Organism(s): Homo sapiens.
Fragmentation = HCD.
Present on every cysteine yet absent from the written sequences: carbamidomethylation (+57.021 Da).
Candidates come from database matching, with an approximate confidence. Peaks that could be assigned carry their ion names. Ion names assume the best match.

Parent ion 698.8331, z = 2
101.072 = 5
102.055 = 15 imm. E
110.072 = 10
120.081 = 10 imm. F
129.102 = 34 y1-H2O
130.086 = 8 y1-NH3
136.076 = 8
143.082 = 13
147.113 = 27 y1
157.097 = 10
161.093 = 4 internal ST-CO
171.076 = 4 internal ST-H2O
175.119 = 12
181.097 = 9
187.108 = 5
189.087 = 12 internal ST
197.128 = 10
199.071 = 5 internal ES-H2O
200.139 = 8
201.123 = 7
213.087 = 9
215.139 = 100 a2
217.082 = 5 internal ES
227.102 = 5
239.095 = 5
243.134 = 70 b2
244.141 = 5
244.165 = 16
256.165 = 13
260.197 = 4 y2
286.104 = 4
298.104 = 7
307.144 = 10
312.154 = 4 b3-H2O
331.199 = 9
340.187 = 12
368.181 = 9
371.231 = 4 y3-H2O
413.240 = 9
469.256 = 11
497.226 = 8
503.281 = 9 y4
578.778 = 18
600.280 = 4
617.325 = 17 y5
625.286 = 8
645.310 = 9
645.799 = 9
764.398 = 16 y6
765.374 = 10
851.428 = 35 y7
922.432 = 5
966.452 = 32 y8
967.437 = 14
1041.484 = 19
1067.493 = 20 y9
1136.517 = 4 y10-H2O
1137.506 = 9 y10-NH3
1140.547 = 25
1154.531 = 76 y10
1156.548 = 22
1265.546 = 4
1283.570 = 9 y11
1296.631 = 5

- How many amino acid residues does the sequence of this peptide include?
  It has 12 residues.

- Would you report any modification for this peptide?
  Modifications to report: none.

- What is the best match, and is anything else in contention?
  - LESTDSFNNELK (99%)

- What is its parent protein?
  SWI/SNF-related matrix-associated actin-dependent regulator of chromatin subfamily E member 1 (SMARCE1, Q969G3), residues 260 to 271.

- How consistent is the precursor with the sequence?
  Against the calculated m/z of 698.8332, the error is -0.1 ppm.

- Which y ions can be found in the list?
  y1, y2, y4, y5, y6, y7, y8, y9, y10 and y11.